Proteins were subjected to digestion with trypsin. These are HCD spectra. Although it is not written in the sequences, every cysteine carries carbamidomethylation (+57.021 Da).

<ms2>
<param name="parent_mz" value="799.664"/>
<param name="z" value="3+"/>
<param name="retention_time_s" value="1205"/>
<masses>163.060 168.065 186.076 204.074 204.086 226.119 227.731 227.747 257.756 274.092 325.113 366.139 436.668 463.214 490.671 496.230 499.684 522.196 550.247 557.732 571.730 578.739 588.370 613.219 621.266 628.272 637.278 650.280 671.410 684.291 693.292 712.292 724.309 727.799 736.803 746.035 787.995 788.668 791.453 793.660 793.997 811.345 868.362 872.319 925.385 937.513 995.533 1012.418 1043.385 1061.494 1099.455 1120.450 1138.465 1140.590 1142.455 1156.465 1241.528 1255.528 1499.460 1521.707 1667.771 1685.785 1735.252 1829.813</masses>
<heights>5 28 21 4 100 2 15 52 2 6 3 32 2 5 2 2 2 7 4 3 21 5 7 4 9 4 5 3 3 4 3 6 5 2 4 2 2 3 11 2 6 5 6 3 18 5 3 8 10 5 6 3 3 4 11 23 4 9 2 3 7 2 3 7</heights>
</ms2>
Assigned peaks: 463.214 y5; 550.247 y6; 637.278 y7; 724.309 y8; 811.345 y9; 868.362 y10; 925.385 y11; 1012.418 y12; 1099.455 y13; 1156.465 y14; 578.739 y14(2+); 1255.528 y15; 628.272 y15(2+); 613.219 b6; 712.292 b7; 872.319 b8; 436.668 b8(2+); 1043.385 b10; 522.196 b10(2+); 1142.455 b11; 571.730 b11(2+); 1241.528 b12; 621.266 b12(2+); 693.292 b14(2+); 736.803 b15(2+); 1138.465 y14-H2O; 684.291 b14-H2O(2+); 727.799 b15-H2O(2+); 793.660 precursor-H2O(3+); 793.997 precursor-NH3(3+)
Putative IDs:
1. GSDHTDVCGNVVGSSGGSSSSGGSDK	0.99
Modifications: only the fixed ones | Calculated mass: 2395.9782 Da | Intensity explained: 36% | Bond coverage: 15 of 25 | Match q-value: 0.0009 | Measured neutral mass: 2395.970 Da | Order taken from the database: G1-D6, G9-N10, G22-K26